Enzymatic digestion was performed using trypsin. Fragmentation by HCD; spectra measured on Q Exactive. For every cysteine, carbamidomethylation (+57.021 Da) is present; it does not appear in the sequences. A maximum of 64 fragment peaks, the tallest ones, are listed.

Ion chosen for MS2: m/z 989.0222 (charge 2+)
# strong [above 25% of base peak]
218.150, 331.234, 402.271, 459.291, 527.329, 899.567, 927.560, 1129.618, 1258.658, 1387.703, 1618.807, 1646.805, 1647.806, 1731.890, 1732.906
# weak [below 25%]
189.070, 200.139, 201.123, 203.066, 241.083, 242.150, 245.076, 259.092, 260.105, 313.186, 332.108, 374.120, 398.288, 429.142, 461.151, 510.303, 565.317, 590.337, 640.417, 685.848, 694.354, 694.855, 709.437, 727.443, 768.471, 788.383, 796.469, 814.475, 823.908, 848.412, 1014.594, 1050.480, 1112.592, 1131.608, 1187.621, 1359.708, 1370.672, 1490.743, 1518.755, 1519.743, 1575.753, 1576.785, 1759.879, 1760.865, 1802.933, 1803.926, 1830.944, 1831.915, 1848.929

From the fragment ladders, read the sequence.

From precursor m/z 989.0222 and charge 2+, the neutral mass comes to 1976.030 Da.

y ions read from the C-terminal end; the starting point is water plus a proton (19.018):
y2 218.150: +199.132 = a gap (could be A + K, in either order)
y3 331.234: +113.084 = L/I
y4 402.271: +71.037 = A
y5 459.291: +57.020 = G
y6 590.337: +131.046 = M
y8 848.412: +258.075 = tentatively E + E
y10 1050.480: +202.068 = a gap (could be A + M, or D + S, in either order)
Taking the last y ion from MH+ leaves 926.56 = an open gap

b ladder as read from the N-terminus, with a proton (1.007) as the base:
b? 398.288: +397.281 = an open gap
b? 527.329: +129.041 = E
b? 640.417: +113.088 = L/I
b? 727.443: +87.026 = S
b? 814.475: +87.032 = S
b? 927.560: +113.085 = L/I
b? 1014.594: +87.034 = S
b? 1129.618: +115.024 = D
b? 1258.658: +129.040 = E
b? 1387.703: +129.045 = E
b? 1518.755: +131.052 = M
b? 1646.805: +128.050 = a gap (could be Q, or A + G, in either order)
b? 1759.879: +113.074 = L/I
Taking water and the last b ion from MH+ leaves 199.15 = a gap (could be A + K, in either order)

Partial sequence: (397.281 Da)ELSSLSDEEMGAL(199.132 Da). L is written for L/I.

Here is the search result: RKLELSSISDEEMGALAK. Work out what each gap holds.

The gap of 397.281 is RKL, calculated 397.280.
The gap of 199.132 is AK, calculated 199.132.
Total: 1976.025 Da calculated, 1976.030 Da from the precursor.

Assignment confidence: 99%
Interpreted peaks:
189.070	internal MG
200.139	y2-H2O
201.123	y2-NH3
203.066	internal SD
218.150	y2
241.083	internal EE-H2O
242.150	internal GAL
245.076	internal DE
259.092	internal EE
260.105	internal MGA
313.186	internal GALA
331.234	y3
332.108	internal SDE
374.120	internal DEE
398.288	b3
402.271	y4
459.291	y5
461.151	internal SDEE
510.303	b4-NH3
527.329	b4
565.317	b10++
590.337	y6
640.417	b5
685.848	b12-NH3++
694.354	b12++
694.855	b12++ 13C
709.437	b6-H2O
727.443	b6
788.383	b14++
796.469	b7-H2O
814.475	b7
823.908	b15++
848.412	y8
899.567	a8
927.560	b8
1014.594	b9
1050.480	y10
1112.592	b10-NH3
1129.618	b10
1258.658	b11
1359.708	a12
1370.672	b12-NH3
1387.703	b12
1490.743	a13
1518.755	b13
1575.753	b14
1618.807	a15
1646.805	b15
1647.806	b15 13C
1731.890	a16
1732.906	a16 13C
1759.879	b16
1802.933	y17-H2O
1803.926	y17-NH3
1830.944	b17